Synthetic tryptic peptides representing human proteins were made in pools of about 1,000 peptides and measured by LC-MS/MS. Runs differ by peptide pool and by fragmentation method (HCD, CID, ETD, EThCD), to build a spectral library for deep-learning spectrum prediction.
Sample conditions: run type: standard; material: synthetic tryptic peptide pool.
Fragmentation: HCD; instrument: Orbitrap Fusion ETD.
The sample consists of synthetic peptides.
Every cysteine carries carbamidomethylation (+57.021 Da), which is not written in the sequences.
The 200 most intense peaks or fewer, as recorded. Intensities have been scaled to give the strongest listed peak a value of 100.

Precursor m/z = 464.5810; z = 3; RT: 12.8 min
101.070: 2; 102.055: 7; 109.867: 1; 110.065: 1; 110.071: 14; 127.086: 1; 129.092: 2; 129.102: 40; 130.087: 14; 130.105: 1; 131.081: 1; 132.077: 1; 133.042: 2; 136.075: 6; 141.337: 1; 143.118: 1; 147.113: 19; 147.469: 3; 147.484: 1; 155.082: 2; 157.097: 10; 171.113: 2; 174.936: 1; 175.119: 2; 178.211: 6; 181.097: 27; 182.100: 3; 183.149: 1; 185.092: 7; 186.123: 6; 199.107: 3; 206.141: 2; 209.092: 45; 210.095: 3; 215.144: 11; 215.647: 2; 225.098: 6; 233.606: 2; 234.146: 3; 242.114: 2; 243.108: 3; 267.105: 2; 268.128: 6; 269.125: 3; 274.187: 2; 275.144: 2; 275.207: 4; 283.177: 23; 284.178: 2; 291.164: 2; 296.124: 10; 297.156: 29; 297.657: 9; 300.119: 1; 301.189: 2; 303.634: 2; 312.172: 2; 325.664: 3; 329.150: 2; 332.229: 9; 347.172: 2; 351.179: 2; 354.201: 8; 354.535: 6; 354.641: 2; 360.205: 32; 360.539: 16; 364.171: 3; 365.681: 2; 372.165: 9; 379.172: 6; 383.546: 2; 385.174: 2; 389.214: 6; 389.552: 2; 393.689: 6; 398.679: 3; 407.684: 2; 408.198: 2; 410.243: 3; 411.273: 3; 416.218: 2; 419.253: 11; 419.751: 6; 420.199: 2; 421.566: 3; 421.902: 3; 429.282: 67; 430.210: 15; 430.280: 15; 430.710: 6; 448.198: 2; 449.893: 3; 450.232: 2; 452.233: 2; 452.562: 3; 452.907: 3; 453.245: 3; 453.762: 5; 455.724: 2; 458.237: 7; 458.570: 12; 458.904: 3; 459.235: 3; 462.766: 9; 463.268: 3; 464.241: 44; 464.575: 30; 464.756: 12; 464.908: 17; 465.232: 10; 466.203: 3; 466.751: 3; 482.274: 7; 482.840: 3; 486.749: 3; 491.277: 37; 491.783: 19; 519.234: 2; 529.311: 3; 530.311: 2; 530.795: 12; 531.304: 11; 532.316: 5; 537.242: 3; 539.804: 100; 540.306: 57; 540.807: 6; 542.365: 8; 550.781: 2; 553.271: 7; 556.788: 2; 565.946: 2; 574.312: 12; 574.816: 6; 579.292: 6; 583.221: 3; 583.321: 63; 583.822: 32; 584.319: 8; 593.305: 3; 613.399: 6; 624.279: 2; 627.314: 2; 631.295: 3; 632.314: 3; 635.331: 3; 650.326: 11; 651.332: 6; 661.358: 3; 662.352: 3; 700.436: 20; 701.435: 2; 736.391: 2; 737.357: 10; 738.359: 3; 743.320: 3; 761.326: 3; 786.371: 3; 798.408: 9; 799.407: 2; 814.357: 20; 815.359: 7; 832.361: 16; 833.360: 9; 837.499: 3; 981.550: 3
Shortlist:
- EPSPGSHSALPGKK, confident, 99%
PTMs: none
Molecular formula: C60H98N18O20
Precursor error: +0.5 ppm
Explained intensity: 66%
Bond coverage: 13 of 13
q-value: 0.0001
Neutral mass: 1390.721 Da
Residues whose order the peaks leave open: none
Interpreted peaks:
102.055 → a1
110.071 → immonium H
127.086 → int(PG-CO)
129.102 → y1-H2O
130.087 → y1-NH3
130.105 → y1-H2O M+1
147.113 → y1
155.082 → int(PG)
157.097 → int(PS-CO)
185.092 → int(PS)
186.123 → int(GK)
199.107 → a2
209.092 → b2-H2O
210.095 → b2-H2O M+1
215.144 → y4 2+
215.647 → y4 2+ M+1
225.098 → int(SH)
242.114 → int(SPG)
275.207 → y2
283.177 → int(PGK)
284.178 → int(PGK) M+1
296.124 → b3-H2O
329.150 → int(SPGS)
332.229 → y3
360.205 → y11 3+
360.539 → y11 3+ M+1
379.172 → int(PGSH)
389.214 → y12 3+
389.552 → y12 3+ M+1
410.243 → y8-H2O 2+
411.273 → y4-H2O
419.253 → y8 2+
419.751 → y8 2+ M+1
421.566 → y13 3+
421.902 → y13 3+ M+1
429.282 → y4
430.280 → y4 M+1
453.762 → y9-H2O 2+
462.766 → y9 2+
463.268 → y9 2+ M+1
464.575 → precursor 3+
464.908 → precursor 3+ M+1
466.203 → int(PGSHS)
482.274 → y10-H2O 2+
491.277 → y10 2+
491.783 → y10 2+ M+1
530.795 → y11-H2O 2+
531.304 → y11-H2O 2+ M+1
537.242 → int(PGSHSA)
539.804 → y11 2+
540.306 → y11 2+ M+1
540.807 → y11 2+ M+2
542.365 → y5
574.312 → y12-H2O 2+
574.816 → y12-H2O 2+ M+1
583.321 → y12 2+
583.822 → y12 2+ M+1
584.319 → y12 2+ M+2
613.399 → y6
700.436 → y7
701.435 → y7 M+1
761.326 → b8-H2O
832.361 → b9-H2O
833.360 → b9-H2O M+1
837.499 → y8
981.550 → y10